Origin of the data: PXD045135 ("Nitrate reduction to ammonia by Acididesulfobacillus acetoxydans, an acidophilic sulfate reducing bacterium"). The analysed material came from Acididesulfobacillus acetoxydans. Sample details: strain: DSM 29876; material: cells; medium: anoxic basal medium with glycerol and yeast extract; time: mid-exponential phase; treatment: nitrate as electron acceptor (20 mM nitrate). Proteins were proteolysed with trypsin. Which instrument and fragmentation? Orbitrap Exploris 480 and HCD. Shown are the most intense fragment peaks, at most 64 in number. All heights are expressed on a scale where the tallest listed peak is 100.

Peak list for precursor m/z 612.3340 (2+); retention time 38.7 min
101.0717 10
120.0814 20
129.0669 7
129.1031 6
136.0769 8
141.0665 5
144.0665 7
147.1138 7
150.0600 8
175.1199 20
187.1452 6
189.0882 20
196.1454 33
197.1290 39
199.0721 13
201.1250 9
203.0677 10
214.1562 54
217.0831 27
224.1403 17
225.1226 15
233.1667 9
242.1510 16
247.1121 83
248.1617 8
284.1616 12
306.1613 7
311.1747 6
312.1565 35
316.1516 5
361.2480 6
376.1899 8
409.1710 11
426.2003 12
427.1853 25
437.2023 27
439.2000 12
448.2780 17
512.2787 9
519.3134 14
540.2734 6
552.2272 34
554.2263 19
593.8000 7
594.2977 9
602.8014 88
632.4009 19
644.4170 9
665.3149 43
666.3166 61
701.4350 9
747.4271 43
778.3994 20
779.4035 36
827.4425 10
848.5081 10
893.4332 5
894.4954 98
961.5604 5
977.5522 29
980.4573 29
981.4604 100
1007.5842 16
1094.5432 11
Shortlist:
* DTIFDLASLTK	0.99
Elemental formula: C55H90N12O19; Theoretical neutral mass: 1222.6445 Da; From protein: Beta-lactamase (DEACI_1985, A0A8S0VXT0); Species: Acididesulfobacillus acetoxydans
Ion assignments: 894.4954 (y8) | 747.4271 (y7) | 312.1565 (b3-H2O) | 217.0831 (b2) | 120.0814 (F immonium) | 189.0882 (a2) | 632.4009 (y6) | 448.2780 (y4) | 1007.5842 (y9) | 519.3134 (y5) | 199.0721 (b2-H2O) | 376.1899 (internal IFD) | 248.1617 (y2) | 147.1138 (y1) | 129.1031 (y1-H2O) | 361.2480 (y3)
Likely co-fragmented peptide: QLSDILDMMR, 2+, precursor 611.31. Ions: 175.1199 (y1) | 242.1510 (b2) | 306.1613 (y2) | 437.2023 (y3) | 552.2272 (y4) | 665.3149 (y5) | 778.3994 (y6) | 980.4573 (y8)